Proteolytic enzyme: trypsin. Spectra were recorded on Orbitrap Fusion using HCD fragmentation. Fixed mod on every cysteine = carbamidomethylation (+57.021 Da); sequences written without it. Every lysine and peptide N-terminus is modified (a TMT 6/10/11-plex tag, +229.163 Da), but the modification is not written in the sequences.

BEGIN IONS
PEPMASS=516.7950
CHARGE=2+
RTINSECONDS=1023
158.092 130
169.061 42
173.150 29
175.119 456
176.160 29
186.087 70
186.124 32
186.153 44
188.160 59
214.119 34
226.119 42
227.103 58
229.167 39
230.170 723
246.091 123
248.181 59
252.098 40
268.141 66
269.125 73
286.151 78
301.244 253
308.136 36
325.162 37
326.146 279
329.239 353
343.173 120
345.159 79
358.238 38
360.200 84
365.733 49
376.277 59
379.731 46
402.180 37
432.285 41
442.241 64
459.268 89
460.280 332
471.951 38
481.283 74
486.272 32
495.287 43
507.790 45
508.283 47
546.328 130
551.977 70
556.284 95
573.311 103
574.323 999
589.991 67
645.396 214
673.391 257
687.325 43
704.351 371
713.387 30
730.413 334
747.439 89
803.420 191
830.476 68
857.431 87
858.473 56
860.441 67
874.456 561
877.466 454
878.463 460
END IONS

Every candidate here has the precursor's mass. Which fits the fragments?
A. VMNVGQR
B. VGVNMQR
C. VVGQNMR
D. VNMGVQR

A, which is VMNVGQR. Matched fragment ions of the b and y series: 11 for A, 5 for B, 4 for C and 7 for D.

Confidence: confident
Fragment assignments:
158.092 y1-NH3
175.119 y1
186.087 internal GQ
186.124 internal NV-CO
214.119 internal NV
230.170 cleaved tag
246.091 internal MN
286.151 y2-NH3
301.244 a1
329.239 b1
343.173 y3-NH3
345.159 internal MNV
360.200 y3
402.180 internal MNVG
432.285 a2
442.241 y4-NH3
459.268 y4
460.280 b2
507.790 parent-H2O++
508.283 parent-NH3++
546.328 a3
556.284 y5-NH3
573.311 y5
574.323 b3
645.396 a4
673.391 b4
687.325 y6-NH3
704.351 y6
713.387 b5-NH3
730.413 b5
830.476 a6
858.473 b6